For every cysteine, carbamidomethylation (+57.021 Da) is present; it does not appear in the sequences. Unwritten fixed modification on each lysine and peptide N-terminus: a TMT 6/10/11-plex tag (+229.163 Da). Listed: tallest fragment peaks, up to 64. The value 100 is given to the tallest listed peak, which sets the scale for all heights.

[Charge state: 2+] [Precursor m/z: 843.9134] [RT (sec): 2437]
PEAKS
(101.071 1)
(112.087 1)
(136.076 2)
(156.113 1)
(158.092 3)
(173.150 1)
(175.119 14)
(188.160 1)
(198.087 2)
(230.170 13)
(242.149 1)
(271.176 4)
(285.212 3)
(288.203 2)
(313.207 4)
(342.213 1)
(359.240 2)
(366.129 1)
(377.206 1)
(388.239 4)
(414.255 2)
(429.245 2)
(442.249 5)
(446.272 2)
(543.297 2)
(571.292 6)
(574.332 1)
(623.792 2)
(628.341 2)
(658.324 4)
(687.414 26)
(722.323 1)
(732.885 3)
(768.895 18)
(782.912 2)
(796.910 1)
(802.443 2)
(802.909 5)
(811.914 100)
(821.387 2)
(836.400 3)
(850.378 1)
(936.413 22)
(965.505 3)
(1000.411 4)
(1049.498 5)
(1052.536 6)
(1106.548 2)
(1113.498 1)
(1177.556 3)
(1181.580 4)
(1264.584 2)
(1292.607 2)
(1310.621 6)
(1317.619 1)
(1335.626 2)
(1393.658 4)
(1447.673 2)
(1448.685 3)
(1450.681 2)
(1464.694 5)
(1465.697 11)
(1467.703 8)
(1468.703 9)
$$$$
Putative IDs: {"M[Oxidation]EESYDLQSALR": "confident, 99%"}
Elemental formula: C68[13C]4H116N17[15N]O26S
Calculated mass: 1685.8133 Da
Mass error: -0.6 ppm
Interpreted peaks: [(101.071, "immonium Q"), (112.087, "immonium R-NH3"), (136.076, "immonium Y"), (158.092, "y1-NH3+"), (175.119, "y1+"), (230.170, "whole tag"), (271.176, "y2-NH3+"), (288.203, "y2+"), (342.213, "y3-NH3+"), (359.240, "y3+"), (366.129, "internal SYD"), (377.206, "b1+"), (429.245, "y4-NH3+"), (442.249, "b2-CH4SO+"), (446.272, "y4+"), (571.292, "b3-CH4SO+"), (574.332, "y5+"), (658.324, "b4-CH4SO+"), (687.414, "y6+"), (722.323, "b4+"), (802.443, "y7+"), (811.914, "precursor-CH4SO++"), (821.387, "b5-CH4SO+"), (936.413, "b6-CH4SO+"), (965.505, "y8+"), (1000.411, "b6+"), (1049.498, "b7-CH4SO+"), (1052.536, "y9+"), (1113.498, "b7+"), (1177.556, "b8-CH4SO+"), (1181.580, "y10+"), (1264.584, "b9-CH4SO+"), (1292.607, "y11-H2O+"), (1310.621, "y11+"), (1335.626, "b10-CH4SO+")]

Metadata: Organism: Rattus norvegicus. The enzyme used for digestion was trypsin. Instrument and fragmentation method: Q Exactive, HCD.